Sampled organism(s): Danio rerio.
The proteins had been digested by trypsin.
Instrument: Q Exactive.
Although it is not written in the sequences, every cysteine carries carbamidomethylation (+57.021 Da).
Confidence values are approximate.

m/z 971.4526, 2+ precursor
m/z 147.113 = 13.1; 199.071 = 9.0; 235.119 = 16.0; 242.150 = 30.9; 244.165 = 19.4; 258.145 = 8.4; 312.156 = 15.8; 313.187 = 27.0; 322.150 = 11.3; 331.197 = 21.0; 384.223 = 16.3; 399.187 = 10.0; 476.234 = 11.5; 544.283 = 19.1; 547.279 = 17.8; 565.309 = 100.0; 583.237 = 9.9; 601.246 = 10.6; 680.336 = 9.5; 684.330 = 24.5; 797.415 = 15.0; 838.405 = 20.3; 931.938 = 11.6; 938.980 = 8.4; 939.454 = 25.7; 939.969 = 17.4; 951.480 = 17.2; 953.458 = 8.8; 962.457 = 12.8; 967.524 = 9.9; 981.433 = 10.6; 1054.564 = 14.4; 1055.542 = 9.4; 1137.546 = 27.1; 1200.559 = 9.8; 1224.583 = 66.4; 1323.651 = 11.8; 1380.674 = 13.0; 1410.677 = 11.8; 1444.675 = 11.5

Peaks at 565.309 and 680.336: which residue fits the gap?
Taking the difference yields 115.027, in agreement with aspartate (D), residue mass 115.027.

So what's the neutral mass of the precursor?
1940.891 Da. Working: subtract the proton mass 1.00728 from the m/z, then multiply by 2.

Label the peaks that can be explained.
| m/z | ion |
|---|---|
| 147.113 | y1 +K |
| 244.165 | y2 +P |
| 331.197 | y3 +S |
| 565.309 | y5 +PH |
| 680.336 | y6 +D |
| 838.405 | y8 +SA |
| 951.480 | y9 +L |
| 1137.546 | y11 +GE |
| 1224.583 | y12 +S |
| 1323.651 | y13 +V |
| 1410.677 | y14 +S |
| 313.187 | y3-H2O |
| 199.071 | b2-H2O |
| 312.156 | b3-H2O |
| 399.187 | b4-H2O |
| 601.246 | b6-H2O |
| 962.457 | precursor-H2O(2+) |
| 235.119 | int(PH) |
| 322.150 | int(PHS) |

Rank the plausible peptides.
ESLSDSVSGELSADPHSPK (very high)
Another precursor seems to contribute: LQAALDM[Oxidation]QSGIIHAAEEK [z=2] - b2 242.150, b4 384.223, y4 476.234, y6 684.330, y7 797.415, y9 967.524, y13 1444.675